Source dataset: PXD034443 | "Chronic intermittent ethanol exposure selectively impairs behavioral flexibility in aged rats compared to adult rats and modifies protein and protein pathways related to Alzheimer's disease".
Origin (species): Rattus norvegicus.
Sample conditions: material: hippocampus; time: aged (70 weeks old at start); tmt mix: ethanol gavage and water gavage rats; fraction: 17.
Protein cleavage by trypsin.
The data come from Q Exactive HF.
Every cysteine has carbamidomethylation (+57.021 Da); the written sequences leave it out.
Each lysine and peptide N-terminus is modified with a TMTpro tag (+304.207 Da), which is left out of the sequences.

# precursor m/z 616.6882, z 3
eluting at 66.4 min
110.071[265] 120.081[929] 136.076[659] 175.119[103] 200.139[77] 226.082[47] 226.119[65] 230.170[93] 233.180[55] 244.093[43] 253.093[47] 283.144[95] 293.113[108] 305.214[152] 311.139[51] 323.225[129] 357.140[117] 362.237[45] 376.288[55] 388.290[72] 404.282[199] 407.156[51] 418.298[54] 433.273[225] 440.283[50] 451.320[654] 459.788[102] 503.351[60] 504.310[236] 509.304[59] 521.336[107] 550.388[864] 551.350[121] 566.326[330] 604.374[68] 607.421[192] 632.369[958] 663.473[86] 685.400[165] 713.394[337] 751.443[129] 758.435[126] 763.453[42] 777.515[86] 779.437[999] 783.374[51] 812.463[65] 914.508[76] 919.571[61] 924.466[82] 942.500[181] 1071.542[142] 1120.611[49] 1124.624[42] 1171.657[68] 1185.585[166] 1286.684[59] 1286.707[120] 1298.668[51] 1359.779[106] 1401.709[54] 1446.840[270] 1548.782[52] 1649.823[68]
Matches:
- QAQFYENIVK (confidence 0.99)
PTMs: only the fixed ones
Calculated mass: 1847.0438 Da
Mass error: -0.6 ppm
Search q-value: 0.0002
Peak assignments: 451.320: y1 +K, 550.388: y2 +V, 663.473: y3 +I, 777.515: y4 +N, 433.273: b1 +Q, 504.310: b2 +A, 632.369: b3 +Q, 779.437: b4 +F, 942.500: b5 +Y, 1071.542: b6 +E, 1185.585: b7 +N, 1298.668: b8 +I, 604.374: a3, 751.443: a4, 914.508: a5, 226.082: EN-H2O internal, 244.093: EN internal, 283.144: FY-CO internal, 293.113: YE internal, 311.139: FY internal, 407.156: YEN internal, 120.081: imm F, 136.076: imm Y, 305.214: intact tag